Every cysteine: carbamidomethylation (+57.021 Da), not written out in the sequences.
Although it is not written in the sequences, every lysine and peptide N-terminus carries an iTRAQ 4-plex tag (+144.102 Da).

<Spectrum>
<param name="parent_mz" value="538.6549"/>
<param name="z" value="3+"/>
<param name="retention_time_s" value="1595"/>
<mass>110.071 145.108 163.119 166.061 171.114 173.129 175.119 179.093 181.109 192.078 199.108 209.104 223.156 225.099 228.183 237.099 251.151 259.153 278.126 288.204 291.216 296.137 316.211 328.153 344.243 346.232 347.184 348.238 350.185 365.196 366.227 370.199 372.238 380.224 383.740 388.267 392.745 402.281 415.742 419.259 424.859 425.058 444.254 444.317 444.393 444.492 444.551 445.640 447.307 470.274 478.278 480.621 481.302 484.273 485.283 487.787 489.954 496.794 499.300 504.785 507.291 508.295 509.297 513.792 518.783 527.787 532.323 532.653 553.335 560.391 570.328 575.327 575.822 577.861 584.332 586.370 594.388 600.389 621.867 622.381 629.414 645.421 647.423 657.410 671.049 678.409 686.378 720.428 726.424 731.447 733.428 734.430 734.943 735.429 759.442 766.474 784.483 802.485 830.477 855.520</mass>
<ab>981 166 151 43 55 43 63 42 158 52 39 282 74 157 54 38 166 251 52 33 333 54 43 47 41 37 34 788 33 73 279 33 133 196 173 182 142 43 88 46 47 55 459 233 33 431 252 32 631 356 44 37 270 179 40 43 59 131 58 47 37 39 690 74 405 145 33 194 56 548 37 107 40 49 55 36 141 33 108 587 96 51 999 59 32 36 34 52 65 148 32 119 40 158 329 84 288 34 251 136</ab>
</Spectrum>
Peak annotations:
110.071  immonium H
181.109  HA-CO internal
209.104  HA internal
223.156  IH-CO internal
225.099  HS internal
251.151  IH internal
259.153  b1
278.126  AHS-H2O internal
291.216  y1
296.137  AHS internal
344.243  a2
348.238  y2
372.238  b2
380.224  b5^2
383.740  y6-H2O^2
392.745  y6^2
415.742  b6^2
419.259  y7-H2O^2
447.307  y3
481.302  a3
484.273  b7^2
487.787  y8-H2O^2
496.794  y8^2
509.297  b3
518.783  b8-H2O^2
527.787  b8^2
532.653  precursor-H2O^3
553.335  y9^2
560.391  y4
575.327  b9-H2O^2
575.822  b9-NH3^2
584.332  b9^2
594.388  a4
621.867  y10^2
622.381  b4
629.414  y5-H2O
647.423  y5
678.409  y11^2
731.447  a5
759.442  b5
766.474  y6-H2O
784.483  y6
802.485  a6
830.477  b6
855.520  y7
Best match: NIHLHAHSLVGK
Confidence: confident
Monoisotopic mass: 1612.9405 Da
Precursor mass error: +1.4 ppm
Explained intensity: 70%
Bond coverage: 11 of 11
Protein match: Nuclear factor NF-kappa-B p105 subunit (NFKB1, P19838)
Protein positions: 105-116
Residues the ladder does not order: none

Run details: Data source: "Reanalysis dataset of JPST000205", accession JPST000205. This sample is of Homo sapiens origin. The sample: strain: HCT116; material: cells; health: colorectal cancer; itraq mix: metastatic clone (116, 117) vs non-metastatic parent clone (114, 115). Proteolysis was carried out with trypsin. Measurements were performed with LTQ Orbitrap Velos as the instrument.